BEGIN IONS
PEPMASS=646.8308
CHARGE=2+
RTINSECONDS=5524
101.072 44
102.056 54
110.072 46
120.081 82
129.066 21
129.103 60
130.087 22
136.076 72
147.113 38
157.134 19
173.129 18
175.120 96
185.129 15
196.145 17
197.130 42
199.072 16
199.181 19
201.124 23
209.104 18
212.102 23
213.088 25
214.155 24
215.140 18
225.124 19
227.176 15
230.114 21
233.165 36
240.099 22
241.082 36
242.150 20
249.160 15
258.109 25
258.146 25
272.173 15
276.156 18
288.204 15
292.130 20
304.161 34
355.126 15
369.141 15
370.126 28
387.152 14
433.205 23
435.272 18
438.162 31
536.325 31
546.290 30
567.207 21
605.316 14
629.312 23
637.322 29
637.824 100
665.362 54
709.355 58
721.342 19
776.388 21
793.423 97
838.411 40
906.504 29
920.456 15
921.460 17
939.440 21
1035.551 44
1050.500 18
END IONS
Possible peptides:
- QEEIQETFIR - secure, 99%
Matched intensity: 44%; Cleavages seen: 8 of 9; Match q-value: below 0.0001; Organism: Mus musculus; Measured neutral mass: 1291.647 Da; Residues the ladder does not order: Q1-E2
Fragment assignments: 637.824 p-H2O++ | 793.423 y6 | 175.120 y1 | 120.081 Imm-F | 102.056 Imm-E | 665.362 y5 | 101.072 a1 | 1035.551 y8 | 241.082 b2-NH3 | 536.325 y4 | 906.504 y7 | 370.126 b3-NH3 | 258.109 b2 | 214.155 internal-IQ-CO | 240.099 b2-H2O | 230.114 a2 | 242.150 internal-IQ | 435.272 y3 | 369.141 b3-H2O | 288.204 y2 | 387.152 b3

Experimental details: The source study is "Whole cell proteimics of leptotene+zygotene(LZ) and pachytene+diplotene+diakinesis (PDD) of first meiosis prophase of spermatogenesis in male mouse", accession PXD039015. Sample source (organism): Mus musculus. Digested with trypsin. MS2 spectra: HCD, acquired on Q Exactive Plus.